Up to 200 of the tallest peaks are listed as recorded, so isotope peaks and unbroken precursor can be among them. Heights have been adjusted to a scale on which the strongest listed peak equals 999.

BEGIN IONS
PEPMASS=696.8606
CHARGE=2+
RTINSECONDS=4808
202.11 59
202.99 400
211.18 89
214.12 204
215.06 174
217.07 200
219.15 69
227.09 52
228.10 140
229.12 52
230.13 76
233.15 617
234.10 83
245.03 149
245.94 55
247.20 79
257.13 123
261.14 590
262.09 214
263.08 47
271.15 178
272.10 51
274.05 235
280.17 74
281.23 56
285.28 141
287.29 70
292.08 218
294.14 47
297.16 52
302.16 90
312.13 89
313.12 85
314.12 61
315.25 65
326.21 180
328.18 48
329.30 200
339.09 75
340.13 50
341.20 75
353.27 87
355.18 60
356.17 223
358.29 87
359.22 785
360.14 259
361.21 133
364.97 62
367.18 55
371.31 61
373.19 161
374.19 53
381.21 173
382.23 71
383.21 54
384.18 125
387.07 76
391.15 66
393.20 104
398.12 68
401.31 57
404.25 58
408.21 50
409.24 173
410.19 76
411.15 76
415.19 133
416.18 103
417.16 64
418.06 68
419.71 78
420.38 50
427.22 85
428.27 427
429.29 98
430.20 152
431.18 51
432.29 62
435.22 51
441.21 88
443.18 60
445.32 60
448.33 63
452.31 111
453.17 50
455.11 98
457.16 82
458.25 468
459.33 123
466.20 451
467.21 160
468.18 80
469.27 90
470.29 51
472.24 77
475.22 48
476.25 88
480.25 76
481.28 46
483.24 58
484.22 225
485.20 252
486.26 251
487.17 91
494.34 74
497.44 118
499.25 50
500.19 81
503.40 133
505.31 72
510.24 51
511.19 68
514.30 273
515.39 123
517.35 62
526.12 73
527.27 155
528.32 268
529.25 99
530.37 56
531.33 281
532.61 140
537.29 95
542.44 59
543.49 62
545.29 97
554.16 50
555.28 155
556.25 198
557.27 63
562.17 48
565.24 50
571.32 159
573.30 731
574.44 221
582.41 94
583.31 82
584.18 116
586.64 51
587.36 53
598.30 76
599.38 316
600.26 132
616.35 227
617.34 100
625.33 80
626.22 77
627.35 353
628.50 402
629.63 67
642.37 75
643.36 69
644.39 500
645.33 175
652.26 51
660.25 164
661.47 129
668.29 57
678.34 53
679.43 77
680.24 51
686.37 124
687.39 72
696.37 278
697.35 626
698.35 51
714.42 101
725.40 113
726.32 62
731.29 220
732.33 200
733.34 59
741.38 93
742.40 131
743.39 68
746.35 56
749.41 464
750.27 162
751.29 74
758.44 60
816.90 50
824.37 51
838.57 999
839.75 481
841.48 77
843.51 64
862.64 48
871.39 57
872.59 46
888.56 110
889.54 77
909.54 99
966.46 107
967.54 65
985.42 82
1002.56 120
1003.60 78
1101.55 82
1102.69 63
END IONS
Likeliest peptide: LFVGNLPFNVDSA
Match confidence: very strong, 99%
Molecular formula: C65H97N15O19
Calculated mass: 1391.7085 Da
Precursor error: -1.3 ppm
Cleavages seen: 7 of 12
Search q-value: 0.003
Measured neutral mass: 1391.707 Da
Cleavage: one end was not made by the enzyme
Order not fixed by the main ion series: L1-F2, V3-N5, D11-A13
Ions assigned: 233.15 a2, 261.14 b2, 292.08 y3, 373.19 y4-H2O, 391.15 y4, 505.31 y5, 514.30 b5-NH3, 515.39 b5-NH3 13C, 531.33 b5, 627.35 b6-NH3, 644.39 b6, 645.33 b6 13C, 652.26 y6, 741.38 b7, 749.41 y7, 750.27 y7 13C, 888.56 b8, 889.54 b8 13C, 1002.56 b9, 1003.60 b9 13C, 1101.55 b10, 1102.69 b10 13C

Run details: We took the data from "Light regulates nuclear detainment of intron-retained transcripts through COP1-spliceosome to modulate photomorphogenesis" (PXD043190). Taxon: Arabidopsis thaliana. Immunoprecipitation of tagged DCS proteins, on-bead Lys-C/trypsin digestion, StageTip cleanup; Easy-nLC 1200 with a 35 cm C18 column, 75 min gradient; Orbitrap Eclipse DDA with HCD fragmentation and ion-trap MS2. Recorded for this sample: genotype: DCS6 overexpression (YFP tag); treatment: immunoprecipitation bait DCS6 (YFP tag). Enzymatic digestion was performed using trypsin. The technique used to fragment the peptides was HCD. Expect fragment mass errors of up to 0.5 m/z.